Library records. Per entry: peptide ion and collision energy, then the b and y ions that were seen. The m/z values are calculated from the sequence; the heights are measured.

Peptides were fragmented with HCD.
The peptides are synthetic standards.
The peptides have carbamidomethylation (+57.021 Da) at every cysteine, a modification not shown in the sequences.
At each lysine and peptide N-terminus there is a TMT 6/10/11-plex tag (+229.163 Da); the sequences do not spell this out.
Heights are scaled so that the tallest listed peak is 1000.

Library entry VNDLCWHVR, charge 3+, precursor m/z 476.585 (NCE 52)
175.119 [530] = y1
206.127 [40] = y3++
274.187 [240] = y2
329.239 [510] = b1
411.246 [210] = y3
443.282 [480] = b2
558.308 [1000] = b3
597.326 [80] = y4
671.393 [40] = b4
757.356 [30] = y5

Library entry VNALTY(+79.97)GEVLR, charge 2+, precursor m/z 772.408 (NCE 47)
175.119 [1000] = y1
288.203 [230] = y2
329.239 [420] = b1
387.271 [270] = y3
443.282 [530] = b2
514.319 [540] = b3
516.314 [30] = y4
573.336 [90] = y5
627.403 [360] = b4
728.450 [180] = b5
816.365 [30] = y6
917.413 [30] = y7
971.480 [30] = b6
1028.502 [50] = b7
1030.497 [30] = y8
1101.534 [30] = y9
1157.544 [30] = b8

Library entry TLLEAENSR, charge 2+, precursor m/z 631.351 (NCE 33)
175.119 [420] = y1
262.151 [80] = y2
331.218 [570] = b1
376.194 [550] = y3
444.302 [500] = b2
505.237 [50] = y4
557.386 [560] = b3
576.274 [770] = y5
686.429 [1000] = b4
705.316 [350] = y6
757.466 [500] = b5
818.400 [460] = y7
886.508 [700] = b6
931.484 [560] = y8
1000.551 [270] = b7
1087.583 [210] = b8

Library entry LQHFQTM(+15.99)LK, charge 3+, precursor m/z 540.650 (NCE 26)
304.690 [407] = b3++
318.701 [81] = y3++
369.225 [163] = y4++
376.276 [453] = y1
378.224 [407] = b4++
433.254 [128] = y5++
442.253 [1000] = b5++
471.313 [140] = b2
489.360 [570] = y2
492.777 [279] = b6++
506.789 [256] = y6++
566.295 [302] = b7++
608.372 [802] = b3
622.837 [128] = b8++
636.395 [326] = y3
737.443 [512] = y4
755.440 [360] = b4
865.501 [244] = y5

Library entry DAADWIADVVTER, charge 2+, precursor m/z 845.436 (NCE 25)
175.119 [280] = y1
304.162 [30] = y2
345.197 [290] = b1
405.209 [60] = y3
416.234 [140] = b2
487.271 [170] = b3
602.298 [1000] = b4
603.346 [940] = y5
718.373 [70] = y6
788.378 [150] = b5
789.410 [140] = y7
901.462 [130] = b6
902.494 [80] = y8
1087.526 [450] = b8
1088.573 [560] = y9
1203.600 [70] = y10
1274.638 [30] = y11
1285.663 [50] = b10
1345.675 [60] = y12

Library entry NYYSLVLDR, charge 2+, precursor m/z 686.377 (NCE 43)
175.119 [1000] = y1
290.146 [60] = y2
344.213 [310] = b1
403.230 [70] = y3
502.298 [30] = y4
507.276 [270] = b2
615.382 [60] = y5
670.340 [210] = b3
702.414 [90] = y6
757.372 [480] = b4
865.478 [80] = y7
870.456 [260] = b5
969.524 [90] = b6
1028.541 [50] = y8

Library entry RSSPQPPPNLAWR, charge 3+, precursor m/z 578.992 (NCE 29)
175.119 [350] = y1
193.639 [20] = b1++
237.155 [40] = b2++
280.671 [120] = b3++
329.198 [90] = b4++
361.198 [40] = y2
378.711 [110] = y6++
386.271 [20] = b1
393.227 [1000] = b5++
427.238 [480] = y7++
432.235 [50] = y3
441.753 [500] = b6++
475.764 [340] = y8++
490.280 [140] = b7++
538.806 [20] = b8++
545.319 [60] = y4
560.335 [50] = b3
595.828 [220] = b9++
652.370 [140] = b10++
657.388 [60] = b4
659.362 [80] = y5
687.888 [180] = b11++
756.415 [700] = y6
780.928 [70] = b12++
785.447 [550] = b5
853.468 [790] = y7
882.500 [20] = b6
950.521 [710] = y8
1078.579 [10] = y9
1175.632 [40] = y10
1190.648 [10] = b9
1262.664 [20] = y11

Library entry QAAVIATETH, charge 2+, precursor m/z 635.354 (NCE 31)
156.077 [1000] = y1
257.124 [500] = y2
358.229 [90] = b1
386.167 [60] = y3
429.266 [60] = b2
487.215 [70] = y4
500.303 [130] = b3
558.252 [40] = y5
599.371 [300] = b4
671.336 [20] = y6
712.456 [200] = b5
783.493 [140] = b6
884.540 [60] = b7
1013.583 [100] = b8
1114.631 [100] = b9